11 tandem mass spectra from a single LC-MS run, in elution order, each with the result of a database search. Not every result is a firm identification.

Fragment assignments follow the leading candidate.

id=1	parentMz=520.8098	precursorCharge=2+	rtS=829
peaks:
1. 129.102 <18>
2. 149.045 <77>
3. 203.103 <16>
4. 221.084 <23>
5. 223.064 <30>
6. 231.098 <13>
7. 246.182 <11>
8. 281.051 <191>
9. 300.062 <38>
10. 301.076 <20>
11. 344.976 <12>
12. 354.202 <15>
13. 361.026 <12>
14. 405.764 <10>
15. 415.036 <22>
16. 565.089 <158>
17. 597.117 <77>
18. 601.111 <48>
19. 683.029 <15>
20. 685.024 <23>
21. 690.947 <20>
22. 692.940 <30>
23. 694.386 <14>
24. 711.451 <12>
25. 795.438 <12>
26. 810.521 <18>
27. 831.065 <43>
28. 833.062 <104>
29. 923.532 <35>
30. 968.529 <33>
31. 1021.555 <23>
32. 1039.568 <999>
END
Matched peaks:
b8: 923.53
y7: 810.52
a2: 203.10
b6: 694.39
b2: 231.10
y6: 711.45
b7: 795.44
y2: 246.18
y7^2: 405.76
Peptide call: TEVKHVTKV (90%)
Formula: C46H81N13O14
Neutral mass: 1039.605 Da
Residues whose order the peaks leave open: T1-E2, K4-V6

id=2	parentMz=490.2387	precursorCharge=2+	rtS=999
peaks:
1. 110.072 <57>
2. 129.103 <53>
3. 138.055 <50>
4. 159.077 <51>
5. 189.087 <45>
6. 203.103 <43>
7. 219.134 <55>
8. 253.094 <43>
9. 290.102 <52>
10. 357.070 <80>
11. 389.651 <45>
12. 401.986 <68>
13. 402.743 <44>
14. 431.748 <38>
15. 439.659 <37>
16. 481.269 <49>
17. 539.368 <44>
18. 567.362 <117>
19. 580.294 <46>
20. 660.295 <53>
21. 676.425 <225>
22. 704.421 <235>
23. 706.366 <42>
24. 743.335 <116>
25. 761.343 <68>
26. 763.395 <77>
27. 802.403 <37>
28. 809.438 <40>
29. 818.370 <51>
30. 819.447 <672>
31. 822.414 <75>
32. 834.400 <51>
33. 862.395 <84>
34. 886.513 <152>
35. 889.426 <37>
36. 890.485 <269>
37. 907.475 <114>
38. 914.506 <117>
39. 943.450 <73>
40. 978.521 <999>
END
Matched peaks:
b7-H2O: 743.34
b8: 862.40
y7: 763.40
b7: 761.34
y2: 219.13
b6: 660.30
a8: 834.40
a2: 189.09
Peptide call: SEGRTETTV (90%)
Formula: C38H66N12O18
Neutral mass: 978.463 Da
Residues whose order the peaks leave open: S1-E2, G3-E6

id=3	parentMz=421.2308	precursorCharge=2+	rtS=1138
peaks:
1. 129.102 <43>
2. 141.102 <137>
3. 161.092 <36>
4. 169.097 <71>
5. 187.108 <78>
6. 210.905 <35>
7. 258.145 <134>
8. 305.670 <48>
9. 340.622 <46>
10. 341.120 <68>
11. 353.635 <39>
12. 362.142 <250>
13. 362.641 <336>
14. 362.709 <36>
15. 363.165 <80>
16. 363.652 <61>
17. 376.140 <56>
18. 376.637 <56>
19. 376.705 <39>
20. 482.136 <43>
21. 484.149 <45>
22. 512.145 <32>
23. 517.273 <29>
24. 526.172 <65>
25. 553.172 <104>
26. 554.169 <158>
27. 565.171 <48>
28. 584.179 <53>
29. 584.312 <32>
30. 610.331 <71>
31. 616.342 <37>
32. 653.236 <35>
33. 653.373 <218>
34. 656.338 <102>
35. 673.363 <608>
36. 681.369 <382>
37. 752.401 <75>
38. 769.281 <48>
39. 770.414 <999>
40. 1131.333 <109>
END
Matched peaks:
y8: 770.41
y7: 673.36
b7: 681.37
a7: 653.37
a2: 141.10
y7-NH3: 656.34
b8: 752.40
b2: 169.10
b6: 610.33
b6^2: 305.67
b8^2: 376.71
y6: 616.34
y2: 161.09
y5: 517.27
Peptide call: APGVREAAA (99%)
Formula: C35H60N12O12
Neutral mass: 840.447 Da
Residues whose order the peaks leave open: R5-E6

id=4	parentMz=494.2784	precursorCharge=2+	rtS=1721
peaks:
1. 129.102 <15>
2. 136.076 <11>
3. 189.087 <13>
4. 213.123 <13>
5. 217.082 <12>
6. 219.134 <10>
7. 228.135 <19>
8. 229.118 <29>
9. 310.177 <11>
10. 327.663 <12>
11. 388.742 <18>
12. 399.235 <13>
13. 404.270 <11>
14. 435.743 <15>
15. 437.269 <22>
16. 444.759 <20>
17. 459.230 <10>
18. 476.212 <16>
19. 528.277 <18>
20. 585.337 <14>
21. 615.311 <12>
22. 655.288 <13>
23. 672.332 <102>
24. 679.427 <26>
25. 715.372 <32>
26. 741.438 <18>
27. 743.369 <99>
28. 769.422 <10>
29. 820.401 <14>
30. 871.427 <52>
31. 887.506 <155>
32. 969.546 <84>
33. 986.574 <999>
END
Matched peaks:
b8^2: 435.74
b7: 769.42
y2: 219.13
Peptide call: KEVVQANTV (65%)
Neutral mass: 986.542 Da

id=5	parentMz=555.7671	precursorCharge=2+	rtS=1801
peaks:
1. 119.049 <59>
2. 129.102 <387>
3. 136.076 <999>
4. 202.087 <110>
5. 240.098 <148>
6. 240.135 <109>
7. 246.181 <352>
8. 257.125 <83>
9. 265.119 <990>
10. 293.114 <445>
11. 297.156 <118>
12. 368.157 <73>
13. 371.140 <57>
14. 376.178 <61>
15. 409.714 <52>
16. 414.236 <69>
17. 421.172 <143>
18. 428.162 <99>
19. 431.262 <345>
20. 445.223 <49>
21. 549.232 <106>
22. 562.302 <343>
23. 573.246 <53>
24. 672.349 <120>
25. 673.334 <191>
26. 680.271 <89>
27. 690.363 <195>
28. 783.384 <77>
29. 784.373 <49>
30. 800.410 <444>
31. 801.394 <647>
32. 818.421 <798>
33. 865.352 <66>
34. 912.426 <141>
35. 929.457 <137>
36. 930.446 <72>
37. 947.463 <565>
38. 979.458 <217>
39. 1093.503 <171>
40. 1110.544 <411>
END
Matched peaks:
imm Y: 136.08
a2: 265.12
y7: 818.42
y7-NH3: 801.39
y8: 947.46
b2: 293.11
y2: 246.18
y4: 431.26
y5: 562.30
y6: 690.36
y6-NH3: 673.33
b3: 421.17
y8-H2O: 929.46
b4: 549.23
b5: 680.27
internal-QQ: 257.13
y4-NH3: 414.24
b7: 865.35
y7^2: 409.71
internal-MGQK: 445.22
Peptide call: YEQQMGQKV (99%)
Formula: C47H75N13O16S
Neutral mass: 1109.520 Da
Residues whose order the peaks leave open: G6-Q7, K8-V9

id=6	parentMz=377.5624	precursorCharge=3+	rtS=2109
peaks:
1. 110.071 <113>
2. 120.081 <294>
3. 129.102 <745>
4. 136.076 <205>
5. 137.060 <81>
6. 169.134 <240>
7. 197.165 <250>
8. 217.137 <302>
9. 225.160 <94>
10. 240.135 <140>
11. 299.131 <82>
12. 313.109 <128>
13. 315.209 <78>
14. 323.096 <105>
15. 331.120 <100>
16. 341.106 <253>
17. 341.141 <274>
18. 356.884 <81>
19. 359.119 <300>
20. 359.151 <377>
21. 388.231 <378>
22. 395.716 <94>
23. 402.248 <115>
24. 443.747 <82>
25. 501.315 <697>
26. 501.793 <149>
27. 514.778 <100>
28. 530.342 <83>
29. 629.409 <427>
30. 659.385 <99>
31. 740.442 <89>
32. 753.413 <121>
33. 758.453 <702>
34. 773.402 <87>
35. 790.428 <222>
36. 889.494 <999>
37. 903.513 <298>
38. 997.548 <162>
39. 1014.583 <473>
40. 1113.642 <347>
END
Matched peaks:
y7: 889.49
y6: 758.45
y4: 501.32
y5: 629.41
y3: 388.23
y8^2: 501.79
b2-NH3: 225.16
y6-H2O: 740.44
y5^2: 315.21
Peptide call: KIMEKIRNV (99%)
Formula: C49H91N15O13S
Neutral mass: 1129.665 Da
Residues whose order the peaks leave open: R7-V9

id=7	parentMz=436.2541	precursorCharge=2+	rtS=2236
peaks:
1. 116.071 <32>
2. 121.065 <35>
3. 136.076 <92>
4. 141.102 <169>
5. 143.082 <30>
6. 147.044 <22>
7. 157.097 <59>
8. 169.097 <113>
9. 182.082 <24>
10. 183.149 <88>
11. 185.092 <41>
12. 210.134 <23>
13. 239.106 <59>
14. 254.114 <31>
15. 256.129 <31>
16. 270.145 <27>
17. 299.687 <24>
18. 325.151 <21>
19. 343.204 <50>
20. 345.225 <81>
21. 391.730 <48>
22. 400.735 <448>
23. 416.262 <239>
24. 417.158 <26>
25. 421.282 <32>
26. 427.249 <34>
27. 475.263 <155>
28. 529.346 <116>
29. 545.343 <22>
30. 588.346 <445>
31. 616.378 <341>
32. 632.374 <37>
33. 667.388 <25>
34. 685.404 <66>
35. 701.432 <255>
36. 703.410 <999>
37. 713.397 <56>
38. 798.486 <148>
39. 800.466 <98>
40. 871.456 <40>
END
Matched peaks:
y7: 703.41
y8^2: 400.74
y6: 616.38
y4: 416.26
a2: 141.10
y5: 529.35
b2: 169.10
y8: 800.47
y3: 345.23
y7-H2O: 685.40
internal-PS-CO: 157.10
y7-H2O^2: 343.20
b8^2: 391.73
internal-PS: 185.09
parent-H2O^2: 427.25
b3: 256.13
y6-H2O^2: 299.69
b4-H2O: 325.15
Peptide call: APSSLAVRA (99%)
Formula: C37H66N12O12
Neutral mass: 870.494 Da
Residues whose order the peaks leave open: V7-R8

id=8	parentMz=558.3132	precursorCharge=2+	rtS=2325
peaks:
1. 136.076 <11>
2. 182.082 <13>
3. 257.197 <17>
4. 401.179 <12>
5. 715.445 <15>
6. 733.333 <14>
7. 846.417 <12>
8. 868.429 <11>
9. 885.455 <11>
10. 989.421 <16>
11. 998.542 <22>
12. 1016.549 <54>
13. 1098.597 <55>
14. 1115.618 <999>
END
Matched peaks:
parent: 1115.62
b8: 998.54
y6: 715.45
b3: 401.18
b7-NH3: 868.43
b7: 885.46
Peptide call: REDTVRQIV (90%)
Formula: C46H82N16O16
Neutral mass: 1114.612 Da
Residues whose order the peaks leave open: R1-D3, T4-Q7

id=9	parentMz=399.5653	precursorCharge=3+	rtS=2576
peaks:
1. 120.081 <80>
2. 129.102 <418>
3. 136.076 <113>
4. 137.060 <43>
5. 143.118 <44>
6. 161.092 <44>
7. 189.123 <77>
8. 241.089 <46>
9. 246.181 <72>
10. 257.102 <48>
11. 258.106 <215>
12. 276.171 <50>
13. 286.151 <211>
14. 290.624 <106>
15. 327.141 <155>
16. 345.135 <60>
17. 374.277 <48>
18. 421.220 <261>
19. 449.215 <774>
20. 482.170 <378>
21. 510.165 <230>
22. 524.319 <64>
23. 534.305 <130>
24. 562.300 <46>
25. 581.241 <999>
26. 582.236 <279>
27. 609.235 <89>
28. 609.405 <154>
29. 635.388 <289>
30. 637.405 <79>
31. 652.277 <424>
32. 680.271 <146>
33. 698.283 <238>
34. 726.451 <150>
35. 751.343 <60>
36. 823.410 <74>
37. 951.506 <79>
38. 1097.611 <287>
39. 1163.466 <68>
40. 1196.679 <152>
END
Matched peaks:
b3: 449.22
y6: 635.39
a3: 421.22
b2: 286.15
parent: 1196.68
a4: 534.31
imm Y: 136.08
imm F: 120.08
b8: 951.51
b7: 823.41
y2: 246.18
y3: 374.28
b4: 562.30
Peptide call: REYIGGFKKV (99%)
Formula: C56H89N15O14
Neutral mass: 1195.674 Da
Residues whose order the peaks leave open: R1-E2, G5-F7, K9-V10

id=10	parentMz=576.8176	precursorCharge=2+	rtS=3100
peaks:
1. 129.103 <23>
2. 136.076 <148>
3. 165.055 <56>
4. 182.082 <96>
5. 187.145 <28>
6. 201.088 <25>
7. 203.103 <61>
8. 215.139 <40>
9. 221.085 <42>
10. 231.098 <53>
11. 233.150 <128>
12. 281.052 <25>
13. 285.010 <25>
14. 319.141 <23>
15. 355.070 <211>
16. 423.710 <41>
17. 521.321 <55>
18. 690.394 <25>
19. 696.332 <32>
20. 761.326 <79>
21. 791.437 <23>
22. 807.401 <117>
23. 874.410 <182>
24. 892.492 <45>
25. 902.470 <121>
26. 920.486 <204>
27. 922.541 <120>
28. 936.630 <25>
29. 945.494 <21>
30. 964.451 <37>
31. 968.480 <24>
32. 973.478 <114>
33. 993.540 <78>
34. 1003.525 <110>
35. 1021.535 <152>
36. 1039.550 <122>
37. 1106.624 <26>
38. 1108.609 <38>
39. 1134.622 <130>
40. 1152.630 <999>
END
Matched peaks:
parent: 1152.63
b7: 920.49
b8: 1021.54
imm Y: 136.08
y2: 233.15
b7-H2O: 902.47
y7: 922.54
b6: 807.40
b8-H2O: 1003.53
a8: 993.54
a2: 203.10
b2: 231.10
a7: 892.49
y2-H2O: 215.14
Peptide call: TEYREKLTI (99%)
Formula: C51H85N13O17
Neutral mass: 1151.621 Da
Residues whose order the peaks leave open: T1-E2, Y3-K6

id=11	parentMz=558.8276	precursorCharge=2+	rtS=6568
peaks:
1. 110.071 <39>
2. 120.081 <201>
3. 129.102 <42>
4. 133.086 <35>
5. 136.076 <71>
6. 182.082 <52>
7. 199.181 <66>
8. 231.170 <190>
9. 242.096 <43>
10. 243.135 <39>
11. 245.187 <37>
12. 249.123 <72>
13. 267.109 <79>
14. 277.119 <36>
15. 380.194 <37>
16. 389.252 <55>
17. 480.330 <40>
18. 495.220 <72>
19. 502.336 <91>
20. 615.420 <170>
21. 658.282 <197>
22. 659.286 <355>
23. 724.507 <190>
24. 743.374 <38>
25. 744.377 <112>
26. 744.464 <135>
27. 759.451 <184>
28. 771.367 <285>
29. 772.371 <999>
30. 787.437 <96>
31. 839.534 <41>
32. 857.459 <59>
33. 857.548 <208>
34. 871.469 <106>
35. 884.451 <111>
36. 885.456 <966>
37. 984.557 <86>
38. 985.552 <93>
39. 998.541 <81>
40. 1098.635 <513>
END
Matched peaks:
y7: 857.55
y5: 615.42
y6: 744.46
b8: 985.55
y4: 502.34
y3: 389.25
b2-H2O: 242.10
y7-H2O: 839.53
Peptide call: QMLELITRL (90%)
Formula: C49H89N13O14S
Neutral mass: 1115.641 Da
Residues whose order the peaks leave open: Q1-M2, T7-R8
Probably mixed in: HEIDYILLV (2+, m/z 557.81): y2 231.17, b2 267.11, b3 380.19, b4 495.22, b5 658.28, b6 771.37, b7 884.45

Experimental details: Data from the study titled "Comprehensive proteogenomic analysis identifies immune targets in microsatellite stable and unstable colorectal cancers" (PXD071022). The sample was prepared from Homo sapiens. Sample details: material: primary tumor tissue (large intestine); clinical group: mucinous adenocarcinoma; extract: HLA class I peptides (W6/32 immunoprecipitation). Proteolytic digestion was not part of the sample preparation. Measurements were performed with Orbitrap Ascend as the instrument.